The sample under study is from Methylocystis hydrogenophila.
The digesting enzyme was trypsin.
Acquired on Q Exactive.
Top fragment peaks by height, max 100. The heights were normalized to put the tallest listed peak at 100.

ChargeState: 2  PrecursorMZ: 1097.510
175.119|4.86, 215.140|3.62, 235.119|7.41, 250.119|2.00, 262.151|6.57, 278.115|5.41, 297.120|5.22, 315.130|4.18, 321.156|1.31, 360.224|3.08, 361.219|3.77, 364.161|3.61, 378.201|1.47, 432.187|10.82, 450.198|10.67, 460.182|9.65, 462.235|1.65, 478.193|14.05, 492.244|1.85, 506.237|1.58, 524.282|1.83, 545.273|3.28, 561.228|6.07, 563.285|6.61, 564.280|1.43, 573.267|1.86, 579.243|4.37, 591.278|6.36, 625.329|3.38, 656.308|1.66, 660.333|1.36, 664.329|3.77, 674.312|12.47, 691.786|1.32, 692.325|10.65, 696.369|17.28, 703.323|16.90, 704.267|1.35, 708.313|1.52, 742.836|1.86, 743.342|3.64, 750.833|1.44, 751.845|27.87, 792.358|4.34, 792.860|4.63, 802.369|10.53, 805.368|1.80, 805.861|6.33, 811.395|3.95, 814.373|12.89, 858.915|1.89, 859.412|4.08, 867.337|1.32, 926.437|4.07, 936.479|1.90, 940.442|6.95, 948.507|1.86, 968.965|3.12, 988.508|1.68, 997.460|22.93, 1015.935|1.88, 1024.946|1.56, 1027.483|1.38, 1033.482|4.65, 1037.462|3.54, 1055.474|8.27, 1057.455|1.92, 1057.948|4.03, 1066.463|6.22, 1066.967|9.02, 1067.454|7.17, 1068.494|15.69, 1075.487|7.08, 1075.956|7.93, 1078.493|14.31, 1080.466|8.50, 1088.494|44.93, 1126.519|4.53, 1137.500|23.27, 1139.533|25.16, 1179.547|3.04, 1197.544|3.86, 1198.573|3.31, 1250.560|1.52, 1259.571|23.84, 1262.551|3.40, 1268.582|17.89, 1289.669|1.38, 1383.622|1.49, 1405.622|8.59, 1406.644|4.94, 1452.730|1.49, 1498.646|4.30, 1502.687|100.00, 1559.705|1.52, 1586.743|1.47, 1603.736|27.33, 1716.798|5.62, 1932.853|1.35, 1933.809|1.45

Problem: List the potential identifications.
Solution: EAGGYITPHEAAGEDATYVSR, firm

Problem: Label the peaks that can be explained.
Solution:
175.119  y1 +R
262.151  y2 +S
361.219  y3 +V
524.282  y4 +Y
625.329  y5 +T
696.369  y6 +A
811.395  y7 +D
940.442  y8 +E
997.460  y9 +G
1068.494  y10 +A
1139.533  y11 +A
1268.582  y12 +E
1405.622  y13 +H
703.323  y13^2
1502.687  y14 +P
751.845  y14^2
1603.736  y15 +T
802.369  y15^2
1716.798  y16 +I
858.915  y16^2
968.965  y18^2 +GY
315.130  b4
478.193  b5 +Y
591.278  b6 +I
692.325  b7 +T
926.437  b9 +PH
1055.474  b10 +E
1126.519  b11 +A
1197.544  b12 +A
1383.622  b14 +GE
1498.646  b15 +D
1932.853  b19
1250.560  y12-H2O
742.836  y14-H2O^2
743.342  y14-NH3^2
297.120  b4-H2O
460.182  b5-H2O
573.267  b6-H2O
674.312  b7-H2O
1037.462  b10-H2O
1179.547  b12-H2O
450.198  a5
563.285  a6
664.329  a7
1027.483  a10
1088.494  precursor-H2O^2
215.140  internal IT
235.119  internal PH
278.115  internal GGY
364.161  internal PHE
378.201  internal YIT
506.237  internal PHEAA

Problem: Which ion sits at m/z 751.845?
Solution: What appears at m/z 751.845 is y14^2, namely the last 14 residues (PHEAAGEDATYVSR), charge 2+.